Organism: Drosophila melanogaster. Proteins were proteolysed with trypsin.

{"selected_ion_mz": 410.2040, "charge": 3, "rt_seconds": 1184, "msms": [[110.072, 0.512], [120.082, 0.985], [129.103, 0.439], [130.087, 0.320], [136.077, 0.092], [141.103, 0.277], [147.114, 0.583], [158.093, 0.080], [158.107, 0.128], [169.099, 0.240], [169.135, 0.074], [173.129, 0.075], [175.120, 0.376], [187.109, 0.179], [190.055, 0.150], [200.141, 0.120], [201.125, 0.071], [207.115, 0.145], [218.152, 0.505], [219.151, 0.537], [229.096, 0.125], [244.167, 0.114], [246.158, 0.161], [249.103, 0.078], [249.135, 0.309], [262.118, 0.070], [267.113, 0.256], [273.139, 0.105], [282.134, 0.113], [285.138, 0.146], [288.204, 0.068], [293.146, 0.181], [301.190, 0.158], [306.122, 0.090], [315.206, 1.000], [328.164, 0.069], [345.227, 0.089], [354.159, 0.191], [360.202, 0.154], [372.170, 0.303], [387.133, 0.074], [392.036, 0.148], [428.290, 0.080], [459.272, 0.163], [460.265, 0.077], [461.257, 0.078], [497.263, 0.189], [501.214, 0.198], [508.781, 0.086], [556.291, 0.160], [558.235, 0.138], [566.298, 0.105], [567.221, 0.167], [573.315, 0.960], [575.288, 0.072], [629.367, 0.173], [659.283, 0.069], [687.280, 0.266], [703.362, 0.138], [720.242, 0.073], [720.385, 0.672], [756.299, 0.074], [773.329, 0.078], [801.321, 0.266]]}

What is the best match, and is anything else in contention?
SFHEGENLPAK
Certainty: confident
Could also be: none in contention

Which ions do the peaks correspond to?
110.072 imm H; 120.082 imm F; 129.103 y1-H2O+; 130.087 y1-NH3+; 141.103 int PA-CO; 147.114 y1+; 158.107 y3++; 169.099 int PA; 200.141 y2-H2O+; 201.125 y2-NH3+; 207.115 a2+; 218.152 y2+; 267.113 int HE; 285.138 int FH; 315.206 y3+; 354.159 b3-H2O+; 372.170 b3+; 428.290 y4+; 501.214 b4+; 558.235 b5+; 659.283 a6+; 687.280 b6+; 773.329 a7+; 801.321 b7+
Looks chimeric with: VFNNVAR, charge 2, m/z 410.23; its peaks: 175.120 y1+; 246.158 y2+; 345.227 y3+; 459.272 y4+; 573.315 y5+; 720.385 y6+